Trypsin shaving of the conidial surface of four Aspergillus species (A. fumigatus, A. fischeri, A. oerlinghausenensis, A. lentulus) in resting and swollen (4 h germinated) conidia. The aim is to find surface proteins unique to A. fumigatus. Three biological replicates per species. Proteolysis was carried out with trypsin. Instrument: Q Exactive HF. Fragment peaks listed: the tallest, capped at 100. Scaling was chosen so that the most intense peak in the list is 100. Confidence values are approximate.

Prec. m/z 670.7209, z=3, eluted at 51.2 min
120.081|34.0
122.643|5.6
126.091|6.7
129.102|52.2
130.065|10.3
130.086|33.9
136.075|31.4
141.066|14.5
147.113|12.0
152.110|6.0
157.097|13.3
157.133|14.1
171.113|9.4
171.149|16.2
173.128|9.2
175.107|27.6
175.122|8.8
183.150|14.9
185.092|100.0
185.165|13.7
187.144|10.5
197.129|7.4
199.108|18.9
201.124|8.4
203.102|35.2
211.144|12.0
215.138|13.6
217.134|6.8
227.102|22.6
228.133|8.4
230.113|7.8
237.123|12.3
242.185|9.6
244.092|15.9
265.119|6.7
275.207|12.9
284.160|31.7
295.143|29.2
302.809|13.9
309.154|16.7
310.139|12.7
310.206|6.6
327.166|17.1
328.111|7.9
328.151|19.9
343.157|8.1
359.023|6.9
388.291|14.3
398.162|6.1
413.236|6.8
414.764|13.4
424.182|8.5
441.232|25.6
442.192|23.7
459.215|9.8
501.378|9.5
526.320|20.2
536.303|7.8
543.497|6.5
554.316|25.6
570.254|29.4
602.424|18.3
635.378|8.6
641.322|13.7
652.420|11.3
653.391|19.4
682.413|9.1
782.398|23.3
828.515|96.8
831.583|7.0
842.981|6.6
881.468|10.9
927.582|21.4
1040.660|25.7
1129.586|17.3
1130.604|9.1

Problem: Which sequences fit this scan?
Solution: TTVPTQDQVLVPETLLKK (secure)

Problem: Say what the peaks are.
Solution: 129.102 = y1-H2O, 130.086 = y1-NH3, 147.113 = y1, 175.107 = a2, 185.092 = b2-H2O, 203.102 = b2, 275.207 = y2, 284.160 = b3-H2O, 309.154 = int. PTQ-H2O, 310.139 = int. PET-H2O, 327.166 = int. PTQ, 328.151 = int. PET, 388.291 = y3, 414.764 = y7²⁺, 441.232 = int. PETL, 442.192 = int. PTQD, 501.378 = y4, 554.316 = int. PETLL, 570.254 = int. PTQDQ, 602.424 = y5, 682.413 = int. PETLLK, 828.515 = y7, 927.582 = y8, 1040.660 = y9

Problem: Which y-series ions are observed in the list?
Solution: y1, y2, y3, y4, y5, y7, y8 and y9.

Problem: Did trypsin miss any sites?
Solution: Yes, 1; the enzyme did not cut after K17.

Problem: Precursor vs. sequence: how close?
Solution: The mass error is 0.0 ppm, as the calculated m/z is 670.7209.

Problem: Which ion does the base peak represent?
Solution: The signal at m/z 185.092 is annotated b2-H2O: the first 2 residues (TT), charge 1+ after loss of water.